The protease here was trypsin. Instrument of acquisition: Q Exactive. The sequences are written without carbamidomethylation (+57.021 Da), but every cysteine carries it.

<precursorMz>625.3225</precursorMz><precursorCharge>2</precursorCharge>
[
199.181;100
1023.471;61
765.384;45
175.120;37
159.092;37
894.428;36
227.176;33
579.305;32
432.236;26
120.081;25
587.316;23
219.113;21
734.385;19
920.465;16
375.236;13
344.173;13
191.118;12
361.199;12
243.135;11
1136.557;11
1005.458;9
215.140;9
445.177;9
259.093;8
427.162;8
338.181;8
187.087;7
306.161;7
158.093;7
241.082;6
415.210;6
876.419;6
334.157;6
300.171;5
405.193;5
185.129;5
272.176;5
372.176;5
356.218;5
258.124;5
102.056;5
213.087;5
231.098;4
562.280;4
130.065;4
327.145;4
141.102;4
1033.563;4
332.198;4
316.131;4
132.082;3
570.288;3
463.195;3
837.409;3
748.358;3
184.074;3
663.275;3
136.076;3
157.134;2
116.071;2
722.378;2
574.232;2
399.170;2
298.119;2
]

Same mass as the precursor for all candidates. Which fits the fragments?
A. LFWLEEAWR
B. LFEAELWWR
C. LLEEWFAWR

C, that is, LLEEWFAWR. Matched b and y ions per candidate: 4 for A, 3 for B and 10 for C.

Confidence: 99%
Marked peaks: 199.181 -> a2, 1023.471 -> y7, 765.384 -> y5, 175.120 -> y1, 159.092 -> imm W, 894.428 -> y6, 227.176 -> b2, 579.305 -> y4, 432.236 -> y3, 120.081 -> imm F, 219.113 -> int. FA, 344.173 -> y2-NH3, 191.118 -> int. FA-CO, 361.199 -> y2, 243.135 -> int. LE, 1136.557 -> y8, 1005.458 -> y7-H2O, 215.140 -> int. LE-CO, 259.093 -> int. EE, 306.161 -> int. WF-CO, 158.093 -> y1-NH3, 241.082 -> int. EE-H2O, 415.210 -> y3-NH3, 876.419 -> y6-H2O, 334.157 -> int. WF, 405.193 -> int. WFA, 372.176 -> int. LEE, 356.218 -> b3, 258.124 -> int. AW, 102.056 -> imm E, 231.098 -> int. EE-CO, 562.280 -> y4-NH3, 316.131 -> int. EW, 463.195 -> int. EWF, 748.358 -> y5-NH3, 298.119 -> int. EW-H2O